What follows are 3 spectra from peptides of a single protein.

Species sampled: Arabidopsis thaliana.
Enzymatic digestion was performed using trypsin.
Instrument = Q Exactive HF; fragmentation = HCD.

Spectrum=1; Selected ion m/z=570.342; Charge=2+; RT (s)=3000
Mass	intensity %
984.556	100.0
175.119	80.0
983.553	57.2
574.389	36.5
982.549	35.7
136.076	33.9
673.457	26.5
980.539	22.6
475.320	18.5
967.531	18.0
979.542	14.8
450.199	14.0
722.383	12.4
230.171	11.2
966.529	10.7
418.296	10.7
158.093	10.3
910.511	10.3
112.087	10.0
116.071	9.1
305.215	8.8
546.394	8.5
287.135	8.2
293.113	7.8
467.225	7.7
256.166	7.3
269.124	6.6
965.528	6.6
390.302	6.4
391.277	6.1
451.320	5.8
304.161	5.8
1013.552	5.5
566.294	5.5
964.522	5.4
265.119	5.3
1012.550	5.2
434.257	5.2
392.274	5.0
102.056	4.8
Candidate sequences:
  (tmtpro)-LGVVYER - 99%
Labelled peaks: imm(E) (102.056), imm(R-17) (112.087), imm(Y) (136.076), y1-17 (158.093), y1 (175.119), GVV internal (256.166), YE-28 internal (265.119), y2-17 (287.135), YE internal (293.113), y2 (304.161), tag ion (305.215), a1 (390.302), b1 (418.296), y3-17 (450.199), y3 (467.225), b2 (475.320), a3 (546.394), y4 (566.294), b3 (574.389), b4 (673.457), y6 (722.383)

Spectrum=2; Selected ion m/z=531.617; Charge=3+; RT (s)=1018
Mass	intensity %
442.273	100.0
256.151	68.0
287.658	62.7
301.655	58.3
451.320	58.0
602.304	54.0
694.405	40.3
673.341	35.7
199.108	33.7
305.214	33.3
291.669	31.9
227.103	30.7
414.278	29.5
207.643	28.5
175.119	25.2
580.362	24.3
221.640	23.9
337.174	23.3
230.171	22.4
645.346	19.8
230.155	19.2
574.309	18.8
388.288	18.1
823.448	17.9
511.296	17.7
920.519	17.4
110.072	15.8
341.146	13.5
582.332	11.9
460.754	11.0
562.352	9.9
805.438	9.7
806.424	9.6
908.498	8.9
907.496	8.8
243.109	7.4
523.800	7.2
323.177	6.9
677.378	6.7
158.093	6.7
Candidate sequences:
  (tmtpro)-HC(cam)APENEK(tmtpro) - 99%
Labelled peaks: imm(H) (110.072), PE-28 internal (199.108), b1^2 (221.640), PE internal (227.103), b2^2 (301.655), tag ion (305.214), b3^2 (337.174), PEN internal (341.146), a1 (414.278), b1 (442.273), y1 (451.320), y5^2 (460.754), y2-18 (562.352), a2 (574.309), y2 (580.362), b2 (602.304), a3 (645.346), b3 (673.341), y3-17 (677.378), y3 (694.405), y4-18 (805.438), y4-17 (806.424), y4 (823.448)

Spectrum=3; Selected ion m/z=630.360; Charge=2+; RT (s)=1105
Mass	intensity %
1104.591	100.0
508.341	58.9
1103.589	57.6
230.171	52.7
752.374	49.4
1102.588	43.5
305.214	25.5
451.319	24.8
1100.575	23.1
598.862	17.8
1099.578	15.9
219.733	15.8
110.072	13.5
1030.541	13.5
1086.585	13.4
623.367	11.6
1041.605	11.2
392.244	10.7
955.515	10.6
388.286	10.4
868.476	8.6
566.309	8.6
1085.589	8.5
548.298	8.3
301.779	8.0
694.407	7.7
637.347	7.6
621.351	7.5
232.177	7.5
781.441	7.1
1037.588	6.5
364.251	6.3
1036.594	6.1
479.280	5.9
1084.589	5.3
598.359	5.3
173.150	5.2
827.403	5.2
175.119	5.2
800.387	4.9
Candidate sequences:
  (tmtpro)-SSSADGK(tmtpro) - 99%
Labelled peaks: tag ion (305.214), a1 (364.251), b1 (392.244), y1 (451.319), b2 (479.280), y2 (508.341), b3-18 (548.298), b3 (566.309), parent-18^2 (621.351), y3 (623.367), b4 (637.347), y4 (694.407), b5 (752.374), y5 (781.441), y6 (868.476)

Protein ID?
Probable methyltransferase PMT2 (At1g26850, B9DFI7).

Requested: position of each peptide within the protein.
SSSADGK (5-11), HCAPENEK (119-126), LGVVYER (501-507).

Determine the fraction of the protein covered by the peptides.
Out of 616 residues, 22; that is 4%.